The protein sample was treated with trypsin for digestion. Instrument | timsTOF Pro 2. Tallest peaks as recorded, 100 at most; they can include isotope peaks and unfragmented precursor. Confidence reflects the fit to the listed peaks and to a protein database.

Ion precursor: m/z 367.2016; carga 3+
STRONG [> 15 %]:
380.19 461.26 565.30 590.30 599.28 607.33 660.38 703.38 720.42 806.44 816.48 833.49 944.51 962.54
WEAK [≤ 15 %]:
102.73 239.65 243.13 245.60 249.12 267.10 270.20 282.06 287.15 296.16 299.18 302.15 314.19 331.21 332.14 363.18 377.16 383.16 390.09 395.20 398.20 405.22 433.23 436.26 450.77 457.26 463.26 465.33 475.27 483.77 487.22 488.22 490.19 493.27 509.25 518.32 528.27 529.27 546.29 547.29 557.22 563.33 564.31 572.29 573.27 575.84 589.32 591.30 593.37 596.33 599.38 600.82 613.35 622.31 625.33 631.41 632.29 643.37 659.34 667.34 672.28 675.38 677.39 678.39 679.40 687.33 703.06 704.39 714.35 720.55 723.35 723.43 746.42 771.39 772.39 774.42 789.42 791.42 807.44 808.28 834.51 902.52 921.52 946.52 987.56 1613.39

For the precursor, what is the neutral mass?
1098.583 Da, where the mass equals 3 times (m/z − 1.00728).

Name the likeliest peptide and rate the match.
HELIEFRR, probability 0.99

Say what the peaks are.
y3(2+)	239.65
int(EL)	243.13
b2	267.10
y2-NH3	314.19
y2	331.21
b3	380.19
y3-NH3	461.26
b7(2+)	463.26
b4-H2O	475.27
b4	493.27
y4-H2O	589.32
y4-NH3	590.30
y4-NH3 iso1	591.30
y4	607.33
b5	622.31
y5-NH3	703.38
y5-NH3 iso1	704.39
y5	720.42
y6-NH3	816.48
y6	833.49
y7-H2O	944.51
y7	962.54